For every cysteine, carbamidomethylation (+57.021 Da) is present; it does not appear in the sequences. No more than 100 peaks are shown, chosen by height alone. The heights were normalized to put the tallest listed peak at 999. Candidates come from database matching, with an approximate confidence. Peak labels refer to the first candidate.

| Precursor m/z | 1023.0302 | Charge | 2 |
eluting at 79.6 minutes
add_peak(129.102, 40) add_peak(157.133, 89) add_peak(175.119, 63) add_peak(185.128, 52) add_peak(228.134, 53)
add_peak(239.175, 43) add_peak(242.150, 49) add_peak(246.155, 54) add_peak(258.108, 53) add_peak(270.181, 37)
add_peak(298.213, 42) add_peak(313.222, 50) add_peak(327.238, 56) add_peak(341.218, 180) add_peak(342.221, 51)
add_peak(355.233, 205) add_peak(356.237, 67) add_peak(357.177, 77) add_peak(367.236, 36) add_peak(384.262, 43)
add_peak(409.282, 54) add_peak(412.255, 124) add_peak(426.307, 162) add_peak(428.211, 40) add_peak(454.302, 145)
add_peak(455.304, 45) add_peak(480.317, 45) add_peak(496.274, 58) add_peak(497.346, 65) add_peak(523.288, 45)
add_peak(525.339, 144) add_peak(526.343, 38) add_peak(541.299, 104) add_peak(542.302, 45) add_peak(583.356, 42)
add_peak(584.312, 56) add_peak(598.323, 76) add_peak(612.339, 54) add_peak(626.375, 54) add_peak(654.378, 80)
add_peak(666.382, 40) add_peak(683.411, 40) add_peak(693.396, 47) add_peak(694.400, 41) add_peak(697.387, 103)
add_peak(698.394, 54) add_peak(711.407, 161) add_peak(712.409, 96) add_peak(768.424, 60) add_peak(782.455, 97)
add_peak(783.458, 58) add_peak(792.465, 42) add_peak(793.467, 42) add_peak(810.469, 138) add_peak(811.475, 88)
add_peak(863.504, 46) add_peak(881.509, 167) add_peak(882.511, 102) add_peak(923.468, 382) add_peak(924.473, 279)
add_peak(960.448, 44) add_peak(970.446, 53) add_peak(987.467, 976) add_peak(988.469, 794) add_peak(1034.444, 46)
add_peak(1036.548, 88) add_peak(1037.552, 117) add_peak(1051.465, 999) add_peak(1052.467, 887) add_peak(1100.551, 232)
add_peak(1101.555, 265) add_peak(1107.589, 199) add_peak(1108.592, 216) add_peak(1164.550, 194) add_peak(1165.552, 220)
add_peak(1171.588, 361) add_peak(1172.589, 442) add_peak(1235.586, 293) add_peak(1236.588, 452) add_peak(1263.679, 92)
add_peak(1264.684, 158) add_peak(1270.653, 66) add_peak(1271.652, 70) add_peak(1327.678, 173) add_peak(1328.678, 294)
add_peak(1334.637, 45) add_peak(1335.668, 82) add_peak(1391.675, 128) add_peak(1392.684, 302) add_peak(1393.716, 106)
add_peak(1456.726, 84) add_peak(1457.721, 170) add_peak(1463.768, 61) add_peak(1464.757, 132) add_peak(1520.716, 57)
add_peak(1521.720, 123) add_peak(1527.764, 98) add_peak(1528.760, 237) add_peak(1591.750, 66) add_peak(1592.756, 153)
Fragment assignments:
157.133,a2
175.119,y1
185.128,b2
228.134,int GVA
246.155,y2
258.108,int AEG
270.181,int LGV
298.213,b3
327.238,a4
341.218,int LGVA
342.221,int LGVA isotope
355.233,b4
356.237,b4 isotope
357.177,int GVAE
426.307,a5
454.302,b5
455.304,b5 isotope
497.346,a6
525.339,b6
526.343,b6 isotope
542.302,y5-CH4SO
654.378,b7
683.411,a8
693.396,b8-H2O
694.400,b8-H2O isotope
711.407,b8
712.409,b8 isotope
792.465,b9-H2O
793.467,b9-H2O isotope
810.469,b9
811.475,b9 isotope
863.504,b10-H2O
881.509,b10
882.511,b10 isotope
987.467,y9-CH4SO
988.469,y9-CH4SO isotope
1034.444,y9-NH3
1051.465,y9
1052.467,y9 isotope
1100.551,y10-CH4SO
1101.555,y10-CH4SO isotope
1164.550,y10
1165.552,y10 isotope
1171.588,y11-CH4SO
1172.589,y11-CH4SO isotope
1235.586,y11
1270.653,y12-CH4SO
1271.652,y12-CH4SO isotope
1327.678,y13-CH4SO
1391.675,y13
1456.726,y14-CH4SO
1520.716,y14
1527.764,y15-CH4SO
1591.750,y15
Match: ALLGVAEGVALPSM(ox)NNM(ox)VAR
Estimated confidence: 99%
PTMs: oxidation on M14 and oxidation on M17
Precursor mass error: +0.6 ppm
Explained intensity: 64%
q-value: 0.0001
Measured neutral mass: 2044.046 Da
Residues whose order the peaks leave open: A1-L2, P12-V18

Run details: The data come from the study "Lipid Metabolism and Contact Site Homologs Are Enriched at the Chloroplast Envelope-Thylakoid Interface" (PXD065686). Sample organism: Lathyrus oleraceus. Cleavage enzyme: trypsin. These spectra were measured on Orbitrap Eclipse.